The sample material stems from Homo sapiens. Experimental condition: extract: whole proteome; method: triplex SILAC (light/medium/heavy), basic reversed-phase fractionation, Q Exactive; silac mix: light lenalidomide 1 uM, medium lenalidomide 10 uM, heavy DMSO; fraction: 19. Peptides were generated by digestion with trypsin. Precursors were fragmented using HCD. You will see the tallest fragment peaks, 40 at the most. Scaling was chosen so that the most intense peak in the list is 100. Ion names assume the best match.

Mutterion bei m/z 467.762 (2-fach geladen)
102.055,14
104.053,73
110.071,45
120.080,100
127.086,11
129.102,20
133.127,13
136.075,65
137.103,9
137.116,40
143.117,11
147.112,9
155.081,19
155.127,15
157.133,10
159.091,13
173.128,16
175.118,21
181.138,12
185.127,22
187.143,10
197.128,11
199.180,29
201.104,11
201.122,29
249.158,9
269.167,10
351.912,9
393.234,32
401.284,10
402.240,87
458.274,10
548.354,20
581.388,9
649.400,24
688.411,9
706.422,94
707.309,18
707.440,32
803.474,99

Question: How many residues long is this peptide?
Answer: The peptide has 8 residues.

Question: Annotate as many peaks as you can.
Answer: y1 = 175.118 | y3 = 401.284 | y4 = 548.354 | y5 = 649.400 | y6 = 706.422 | y7 = 803.474 | y7 2+ = 402.240 | y6-H2O = 688.411 | y7-H2O 2+ = 393.234 | a2 = 201.104 | int PG-CO = 127.086 | int PG = 155.081 | imm M = 104.053 | imm F = 120.080

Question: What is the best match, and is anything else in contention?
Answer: MPGTFLLR
Chance of being right: 0.99

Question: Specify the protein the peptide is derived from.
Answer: Signal transducer and activator of transcription 4 (STAT4, Q14765), residues 591 to 598.